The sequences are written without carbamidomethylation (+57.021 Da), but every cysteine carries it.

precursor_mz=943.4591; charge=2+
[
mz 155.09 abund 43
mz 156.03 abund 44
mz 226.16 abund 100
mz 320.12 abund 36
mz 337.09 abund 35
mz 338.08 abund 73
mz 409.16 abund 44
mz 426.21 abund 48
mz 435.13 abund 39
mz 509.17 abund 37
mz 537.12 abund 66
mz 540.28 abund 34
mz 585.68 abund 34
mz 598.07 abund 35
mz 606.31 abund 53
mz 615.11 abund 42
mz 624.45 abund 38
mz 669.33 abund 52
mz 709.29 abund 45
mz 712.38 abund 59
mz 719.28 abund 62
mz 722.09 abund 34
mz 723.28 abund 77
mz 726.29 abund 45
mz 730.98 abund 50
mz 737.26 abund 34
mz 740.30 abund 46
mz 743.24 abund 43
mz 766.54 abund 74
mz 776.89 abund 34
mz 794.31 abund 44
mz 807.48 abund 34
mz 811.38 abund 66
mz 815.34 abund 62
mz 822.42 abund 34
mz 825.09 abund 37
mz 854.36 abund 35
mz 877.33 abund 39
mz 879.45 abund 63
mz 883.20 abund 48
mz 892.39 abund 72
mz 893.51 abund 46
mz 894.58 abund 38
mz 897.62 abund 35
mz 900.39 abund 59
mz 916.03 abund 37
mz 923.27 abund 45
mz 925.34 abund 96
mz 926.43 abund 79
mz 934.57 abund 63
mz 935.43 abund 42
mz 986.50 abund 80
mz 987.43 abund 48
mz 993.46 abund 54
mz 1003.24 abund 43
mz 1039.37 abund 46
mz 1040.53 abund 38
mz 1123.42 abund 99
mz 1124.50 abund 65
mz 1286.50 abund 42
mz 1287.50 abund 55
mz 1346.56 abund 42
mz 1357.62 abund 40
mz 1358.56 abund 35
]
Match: K[+8.0142]TYQAYHMESVNAEAK[+8.0142] (confidence 99%)
PTMs: a heavy SILAC label on K1 and a heavy SILAC label on K16 | Molecular formula: C69[13C]12H124N18[15N]4O27S | From protein: Rho GTPase-activating protein 4 (ARHGAP4, P98171) | Organism: Homo sapiens
Labelled peaks: y2 at 226.16, y10 at 1123.42, y9 at 986.50, y10 13C at 1124.50, precursor-H2O++ at 934.57, b7 at 900.39, y9 13C at 987.43, y4 at 426.21, y7 at 726.29, y1 at 155.09, y11 at 1286.50, b11 at 1346.56, y12 at 1357.62, y14++ at 825.09, y12 13C at 1358.56, y5 at 540.28

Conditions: The analysed material came from Homo sapiens. Instrument | Orbitrap Fusion. The fragment scans are low resolution (about ±0.5 m/z).